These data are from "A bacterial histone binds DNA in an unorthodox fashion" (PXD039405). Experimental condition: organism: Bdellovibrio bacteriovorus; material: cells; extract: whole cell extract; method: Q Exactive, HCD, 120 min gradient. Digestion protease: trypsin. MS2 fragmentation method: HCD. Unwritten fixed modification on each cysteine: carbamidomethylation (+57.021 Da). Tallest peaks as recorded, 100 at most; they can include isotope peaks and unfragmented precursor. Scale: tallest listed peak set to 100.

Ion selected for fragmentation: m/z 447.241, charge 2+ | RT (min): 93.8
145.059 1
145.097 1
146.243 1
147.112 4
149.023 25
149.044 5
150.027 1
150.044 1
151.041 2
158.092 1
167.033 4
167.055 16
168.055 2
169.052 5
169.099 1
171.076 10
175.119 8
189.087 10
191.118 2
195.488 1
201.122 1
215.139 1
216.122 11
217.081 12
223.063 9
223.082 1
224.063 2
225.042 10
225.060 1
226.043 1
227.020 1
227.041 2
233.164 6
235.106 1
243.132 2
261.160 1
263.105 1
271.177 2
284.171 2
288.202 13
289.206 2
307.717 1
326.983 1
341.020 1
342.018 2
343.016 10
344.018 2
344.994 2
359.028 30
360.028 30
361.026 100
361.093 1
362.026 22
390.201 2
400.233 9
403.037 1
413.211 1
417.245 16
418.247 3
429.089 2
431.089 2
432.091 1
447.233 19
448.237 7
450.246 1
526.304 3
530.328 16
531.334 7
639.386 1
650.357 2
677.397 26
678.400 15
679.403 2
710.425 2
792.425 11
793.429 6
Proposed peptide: TDFIELR
P(correct): 99%
Elemental formula: C40H64N10O13 | Calculated mass: 892.4654 Da | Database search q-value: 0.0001 | Precursor neutral mass: 892.467 Da
What each peak is: 677.397 y5; 530.328 y4; 417.245 y3; 678.400 y5 isotope; 288.202 y2; 217.081 b2; 792.425 y6; 189.087 a2; 175.119 y1; 531.334 y4 isotope; 793.429 y6 isotope; 418.247 y3 isotope; 271.177 y2-NH3; 390.201 internal FIE; 679.403 y5 2nd isotope; 289.206 y2 isotope; 158.092 y1-NH3